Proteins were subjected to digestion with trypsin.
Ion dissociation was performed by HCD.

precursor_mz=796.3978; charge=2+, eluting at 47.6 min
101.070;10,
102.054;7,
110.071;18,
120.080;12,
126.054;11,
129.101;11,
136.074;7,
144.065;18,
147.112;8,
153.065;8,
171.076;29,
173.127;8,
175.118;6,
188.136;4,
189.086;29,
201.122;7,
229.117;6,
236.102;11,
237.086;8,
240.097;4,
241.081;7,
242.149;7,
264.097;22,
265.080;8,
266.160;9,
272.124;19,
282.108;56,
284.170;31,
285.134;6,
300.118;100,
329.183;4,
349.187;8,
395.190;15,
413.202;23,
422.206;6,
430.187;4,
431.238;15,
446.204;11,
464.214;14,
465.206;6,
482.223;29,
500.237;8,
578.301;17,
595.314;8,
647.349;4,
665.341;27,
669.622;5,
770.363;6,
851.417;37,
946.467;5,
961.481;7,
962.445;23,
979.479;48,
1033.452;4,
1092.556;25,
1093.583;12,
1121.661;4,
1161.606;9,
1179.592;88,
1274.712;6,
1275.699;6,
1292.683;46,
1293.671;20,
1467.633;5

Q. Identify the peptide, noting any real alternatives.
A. [+42.0106]-EQLSIQWSFFHK (very high)

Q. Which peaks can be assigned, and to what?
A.
101.070 → Q immonium
102.054 → E immonium
110.071 → H immonium
120.080 → F immonium
129.101 → y1-H2O
144.065 → a1
147.112 → y1
173.127 → internal LS-CO
201.122 → internal LS
242.149 → internal QL
266.160 → y2-H2O
272.124 → a2
282.108 → b2-H2O
284.170 → y2
285.134 → internal FH
300.118 → b2
329.183 → internal QLS
395.190 → b3-H2O
413.202 → b3
431.238 → y3
482.223 → b4-H2O
500.237 → b4
578.301 → y4
595.314 → b5-H2O
665.341 → y5
851.417 → y6
961.481 → y7-H2O
962.445 → y7-NH3
979.479 → y7
1092.556 → y8
1179.592 → y9
1292.683 → y10